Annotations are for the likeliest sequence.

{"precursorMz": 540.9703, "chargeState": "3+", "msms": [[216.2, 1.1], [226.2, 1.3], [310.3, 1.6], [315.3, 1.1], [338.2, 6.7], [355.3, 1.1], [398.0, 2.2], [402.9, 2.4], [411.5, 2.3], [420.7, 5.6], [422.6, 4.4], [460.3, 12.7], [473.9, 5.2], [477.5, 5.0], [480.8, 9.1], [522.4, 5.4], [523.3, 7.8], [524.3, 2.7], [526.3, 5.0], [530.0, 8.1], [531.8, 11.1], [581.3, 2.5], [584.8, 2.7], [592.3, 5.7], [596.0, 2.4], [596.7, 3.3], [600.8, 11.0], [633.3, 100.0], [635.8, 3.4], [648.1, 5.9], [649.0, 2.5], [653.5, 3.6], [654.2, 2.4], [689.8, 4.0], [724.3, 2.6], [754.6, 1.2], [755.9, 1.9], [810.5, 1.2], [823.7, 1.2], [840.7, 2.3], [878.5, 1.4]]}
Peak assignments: y10++ = 584.8, y11++ = 633.3, y12++ = 689.8, y12+++ = 460.3, b3-H2O = 338.2
Plausible peptides: {"EILPFTAQAFDPK[+8.0142]K[+8.0142]": 0.75}

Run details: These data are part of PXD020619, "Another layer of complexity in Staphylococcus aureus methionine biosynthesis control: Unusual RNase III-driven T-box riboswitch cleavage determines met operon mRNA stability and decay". The sample material stems from Staphylococcus aureus subsp. aureus str. Newman. Recorded for this sample: strain: Newman; material: cells; medium: chemically defined medium without methionine; treatment: methionine addition after methionine deprivation; dose: 10 mM methionine. Cleaved with trypsin. Fragments were measured at unit resolution, so match them within 0.5 m/z.